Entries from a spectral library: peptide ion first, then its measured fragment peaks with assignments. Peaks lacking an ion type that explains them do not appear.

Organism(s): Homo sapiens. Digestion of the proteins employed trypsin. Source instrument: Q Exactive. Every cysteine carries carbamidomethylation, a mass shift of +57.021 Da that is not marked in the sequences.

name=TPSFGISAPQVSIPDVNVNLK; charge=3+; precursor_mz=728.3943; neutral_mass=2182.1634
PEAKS
m/z 226.119 (35) = internal PQ
m/z 374.240 (34) = y3
m/z 426.197 (45) = internal PDVN
m/z 449.754 (82) = y8²⁺
m/z 473.309 (21) = y4
m/z 525.268 (44) = internal PDVNV
m/z 575.317 (25) = a6
m/z 587.351 (34) = y5
m/z 603.313 (60) = b6
m/z 639.312 (39) = internal PDVNVN
m/z 672.338 (30) = b7-H2O
m/z 686.419 (98) = y6
m/z 690.347 (49) = b7
m/z 743.374 (260) = b8-H2O
m/z 761.383 (282) = b8
m/z 801.445 (74) = y7
m/z 881.479 (29) = y8-NH3
m/z 898.499 (999) = y8
m/z 968.488 (39) = b10-H2O
m/z 986.494 (233) = b10
m/z 1011.576 (22) = y9
m/z 1098.620 (70) = y10
m/z 1154.589 (128) = b12-H2O
//
Estimated probability: 0.99